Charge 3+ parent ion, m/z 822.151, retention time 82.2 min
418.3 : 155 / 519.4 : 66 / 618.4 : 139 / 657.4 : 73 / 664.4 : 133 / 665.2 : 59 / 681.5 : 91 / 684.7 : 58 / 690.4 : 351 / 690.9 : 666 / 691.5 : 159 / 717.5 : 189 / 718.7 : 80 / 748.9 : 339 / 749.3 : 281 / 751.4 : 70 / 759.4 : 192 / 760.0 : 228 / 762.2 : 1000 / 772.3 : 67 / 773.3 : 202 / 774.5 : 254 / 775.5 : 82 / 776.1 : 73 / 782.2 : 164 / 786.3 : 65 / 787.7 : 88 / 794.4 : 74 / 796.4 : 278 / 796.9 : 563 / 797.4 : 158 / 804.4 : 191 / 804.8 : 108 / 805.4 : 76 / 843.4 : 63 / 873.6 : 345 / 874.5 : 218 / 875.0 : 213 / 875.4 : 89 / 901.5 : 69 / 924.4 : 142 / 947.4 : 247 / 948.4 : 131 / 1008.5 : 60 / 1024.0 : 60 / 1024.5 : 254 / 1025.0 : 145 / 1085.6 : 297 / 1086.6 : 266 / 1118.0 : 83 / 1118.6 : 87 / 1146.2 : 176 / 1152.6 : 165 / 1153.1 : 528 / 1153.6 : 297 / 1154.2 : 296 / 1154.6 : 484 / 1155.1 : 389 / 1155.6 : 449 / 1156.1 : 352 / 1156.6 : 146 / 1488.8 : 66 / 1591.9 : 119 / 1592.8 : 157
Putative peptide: (tmtpro)-ITVVGVPDK(tmtpro)PGEAASIFR [near certain, 99%]
Mods: a TMTpro tag on the N-terminus and a TMTpro tag on K9
Chemical formula: C100[13C]14H188N24[15N]4O31
From protein: Aspartokinase (KY5_4287, A0A291QCX7)
Residues: 268-285
Precursor neutral mass: 2463.431 Da
Residues the ladder does not order: P7-D8, P10-E12, A13-R18
Fragment matches: 418.3 = b1, 519.4 = b2, 618.4 = b3, 664.4 = y6, 681.5 = y10-18^2, 690.9 = y10^2, 717.5 = b4, 760.0 = b9^2, 774.5 = b5, 775.5 = b5 isotope, 796.9 = y12^2, 873.6 = b6, 875.0 = y14^2, 901.5 = b12^2, 924.4 = y15^2, 947.4 = y9, 948.4 = y9 isotope, 1024.5 = y17^2, 1085.6 = b8, 1591.9 = y12

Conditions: Organism of origin: Streptomyces formicae. The enzyme used for digestion was trypsin. Instrument used: Orbitrap Eclipse. Fragmentation used: CID. MS2 resolution: low (0.5 m/z tolerance).